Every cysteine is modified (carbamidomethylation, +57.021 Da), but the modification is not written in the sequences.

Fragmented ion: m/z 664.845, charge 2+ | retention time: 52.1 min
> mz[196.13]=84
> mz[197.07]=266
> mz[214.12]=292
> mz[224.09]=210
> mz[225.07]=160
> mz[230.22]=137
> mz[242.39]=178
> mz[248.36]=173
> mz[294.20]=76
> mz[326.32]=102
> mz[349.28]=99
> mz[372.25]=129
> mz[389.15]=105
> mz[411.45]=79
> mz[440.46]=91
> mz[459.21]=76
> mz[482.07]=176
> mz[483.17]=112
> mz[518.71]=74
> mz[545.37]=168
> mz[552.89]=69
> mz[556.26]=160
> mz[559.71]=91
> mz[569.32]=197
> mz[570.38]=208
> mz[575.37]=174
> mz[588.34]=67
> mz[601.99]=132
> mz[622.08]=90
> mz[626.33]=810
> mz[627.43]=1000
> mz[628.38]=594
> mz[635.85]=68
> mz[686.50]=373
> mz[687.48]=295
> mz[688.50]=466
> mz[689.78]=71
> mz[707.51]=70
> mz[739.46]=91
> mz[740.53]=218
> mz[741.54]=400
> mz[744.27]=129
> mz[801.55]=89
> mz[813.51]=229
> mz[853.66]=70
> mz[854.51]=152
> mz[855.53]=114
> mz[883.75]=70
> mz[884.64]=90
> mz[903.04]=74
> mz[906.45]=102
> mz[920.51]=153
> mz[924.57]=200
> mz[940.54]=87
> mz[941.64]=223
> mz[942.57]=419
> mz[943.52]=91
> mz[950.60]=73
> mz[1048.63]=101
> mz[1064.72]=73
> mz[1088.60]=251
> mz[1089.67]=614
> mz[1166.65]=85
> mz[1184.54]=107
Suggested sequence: QLFSNLGSAYTK
Chance of being right: 99%
Next best: none found
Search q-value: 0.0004 | Precursor neutral mass: 1327.675 Da | Stretches of unproven order: Q1-L2, T11-K12
Peak identities: 248.36 (y2); 411.45 (y3); 482.07 (y4); 569.32 (y5); 626.33 (y6); 739.46 (y7); 853.66 (y8); 940.54 (y9); 242.39 (b2); 389.15 (b3); 230.22 (y2-H2O); 224.09 (b2-H2O); 372.25 (b3-NH3); 459.21 (b4-NH3); 1064.72 (b10-NH3); 214.12 (a2)

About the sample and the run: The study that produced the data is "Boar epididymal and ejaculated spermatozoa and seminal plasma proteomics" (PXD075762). Source species: Sus scrofa domesticus. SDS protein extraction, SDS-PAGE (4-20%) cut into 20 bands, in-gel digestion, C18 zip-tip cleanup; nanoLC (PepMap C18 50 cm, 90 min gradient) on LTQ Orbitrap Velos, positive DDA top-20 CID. The sample: strain: Pietrain; material: epididymal spermatozoa; health: mature fertile; fraction: gel band 16; extract: SDS extraction, SDS-PAGE in-gel tryptic digest. Peptides were produced with trypsin as the protease. The mass spectrometer used was LTQ Orbitrap Velos, with CID as the fragmentation method. Fragment tolerance: 0.5 m/z.